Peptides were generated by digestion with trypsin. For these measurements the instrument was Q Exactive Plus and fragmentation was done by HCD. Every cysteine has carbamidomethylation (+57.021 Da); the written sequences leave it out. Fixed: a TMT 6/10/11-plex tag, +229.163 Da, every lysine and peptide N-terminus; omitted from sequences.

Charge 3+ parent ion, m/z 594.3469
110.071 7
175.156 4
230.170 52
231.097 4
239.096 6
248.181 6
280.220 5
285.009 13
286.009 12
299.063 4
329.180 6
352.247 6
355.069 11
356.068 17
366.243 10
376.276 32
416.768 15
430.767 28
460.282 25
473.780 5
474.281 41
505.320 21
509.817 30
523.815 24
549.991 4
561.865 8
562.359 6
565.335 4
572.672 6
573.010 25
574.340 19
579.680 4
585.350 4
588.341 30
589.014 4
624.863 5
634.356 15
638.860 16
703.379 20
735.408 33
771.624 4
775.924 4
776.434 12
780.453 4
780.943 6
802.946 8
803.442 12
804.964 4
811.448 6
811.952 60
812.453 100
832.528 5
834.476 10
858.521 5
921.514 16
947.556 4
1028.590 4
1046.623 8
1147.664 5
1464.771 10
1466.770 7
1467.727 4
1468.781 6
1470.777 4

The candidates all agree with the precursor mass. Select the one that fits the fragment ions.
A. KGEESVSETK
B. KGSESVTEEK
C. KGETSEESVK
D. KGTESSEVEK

Option B.

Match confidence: 99%
Ions assigned: [(230.170, "intact tag"), (474.281, "b_5^2"), (735.408, "y_4"), (376.276, "y_1"), (588.341, "precursor-H2O^3"), (430.767, "b_4^2"), (523.815, "b_6^2"), (505.320, "y_2"), (703.379, "b_9^2"), (574.340, "b_7^2"), (638.860, "b_8^2"), (921.514, "y_6"), (634.356, "y_3"), (366.243, "b_3^2"), (834.476, "y_5"), (1046.623, "b_6"), (1147.664, "b_7"), (947.556, "b_5"), (565.335, "b_7-H2O^2")]